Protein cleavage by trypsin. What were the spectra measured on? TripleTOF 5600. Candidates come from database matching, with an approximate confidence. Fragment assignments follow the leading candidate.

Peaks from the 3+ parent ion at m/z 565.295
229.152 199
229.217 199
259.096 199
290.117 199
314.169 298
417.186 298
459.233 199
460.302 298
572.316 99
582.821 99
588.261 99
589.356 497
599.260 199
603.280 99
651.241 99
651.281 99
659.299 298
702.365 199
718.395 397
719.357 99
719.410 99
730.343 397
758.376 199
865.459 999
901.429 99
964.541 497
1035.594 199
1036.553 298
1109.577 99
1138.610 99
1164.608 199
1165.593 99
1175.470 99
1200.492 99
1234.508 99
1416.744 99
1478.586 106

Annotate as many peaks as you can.
589.356 [y5]; 718.395 [y6 +E]; 865.459 [y7 +F]; 964.541 [y8 +V]; 1164.608 [y10 +EA]; 582.821 [y10++]; 417.186 [b4]; 659.299 [b6 +IE]; 730.343 [b7 +A]; 290.117 [a3]; 314.169 [int. IEA]

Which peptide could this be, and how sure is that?
ADMVIEAVFEELSLK
P(correct): 99%

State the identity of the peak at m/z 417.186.
At m/z 417.186 the ion is b4, which denotes the first 4 residues (ADMV), charge 1+.